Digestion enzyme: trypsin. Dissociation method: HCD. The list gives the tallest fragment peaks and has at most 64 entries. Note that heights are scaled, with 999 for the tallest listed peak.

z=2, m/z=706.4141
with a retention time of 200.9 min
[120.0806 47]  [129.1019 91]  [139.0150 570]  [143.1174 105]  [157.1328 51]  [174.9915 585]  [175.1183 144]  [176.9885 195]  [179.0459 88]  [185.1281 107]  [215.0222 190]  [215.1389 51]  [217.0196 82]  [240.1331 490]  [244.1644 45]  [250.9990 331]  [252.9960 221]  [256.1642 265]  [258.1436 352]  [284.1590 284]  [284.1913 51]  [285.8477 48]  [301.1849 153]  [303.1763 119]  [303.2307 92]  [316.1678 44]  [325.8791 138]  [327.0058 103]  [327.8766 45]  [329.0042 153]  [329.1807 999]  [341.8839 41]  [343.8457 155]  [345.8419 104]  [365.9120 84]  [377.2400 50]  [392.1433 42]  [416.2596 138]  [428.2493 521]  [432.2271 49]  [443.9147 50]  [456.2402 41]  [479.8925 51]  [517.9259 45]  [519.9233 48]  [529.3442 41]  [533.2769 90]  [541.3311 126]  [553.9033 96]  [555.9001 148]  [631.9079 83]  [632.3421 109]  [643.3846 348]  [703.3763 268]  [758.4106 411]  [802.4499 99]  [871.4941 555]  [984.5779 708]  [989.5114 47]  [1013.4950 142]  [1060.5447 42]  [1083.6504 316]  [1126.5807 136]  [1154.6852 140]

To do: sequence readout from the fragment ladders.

Charge 2+ and m/z 706.4141 put the neutral mass of the precursor at 1410.814 Da.

Beginning at water plus a proton (19.018), read the y ions from the C-terminus:
y1 175.1183: +156.1005 = R
y2 303.1763: +128.0580 = Q
y3 416.2596: +113.0833 = L/I
y4 529.3442: +113.0846 = L/I
y5 643.3846: +114.0404 = N
y6 758.4106: +115.0260 = D
y7 871.4941: +113.0835 = L/I
y8 984.5779: +113.0838 = L/I
y9 1083.6504: +99.0725 = V
y10 1154.6852: +71.0348 = A
From the last y ion to the intact peptide (MH+): 257.14 = possibly A + W, or E + K, or R + T

Start at 1.007 (a proton) and follow the b series from the N-terminus:
b2 258.1436: +257.1363 = possibly A + W, or E + K, or R + T
b3 329.1807: +71.0371 = A
b4 428.2493: +99.0686 = V
b5 541.3311: +113.0818 = L/I

Putting the steps together: <gap 257.1363>AVLLDNLLQR. This is not a full sequence. Leu and Ile weigh the same, so both are written L.

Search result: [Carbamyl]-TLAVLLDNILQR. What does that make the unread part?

257.1363: [Carbamyl]-TL, 257.138 by calculation
Whole peptide: calculated 1410.819 Da, measured 1410.814.

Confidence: near certain, 99%
Explained peaks: 157.13 [int(LA-CO)], 175.12 [y(1)], 185.13 [int(LA)], 240.13 [b(2)-H2O], 258.14 [b(2)], 301.18 [a(3)], 303.18 [y(2)], 329.18 [b(3)], 416.26 [y(3)], 428.25 [b(4)], 456.24 [int(LLDN)], 529.34 [y(4)], 541.33 [b(5)], 643.38 [y(5)], 758.41 [y(6)], 871.49 [y(7)], 984.58 [y(8)], 1083.65 [y(9)], 1154.69 [y(10)]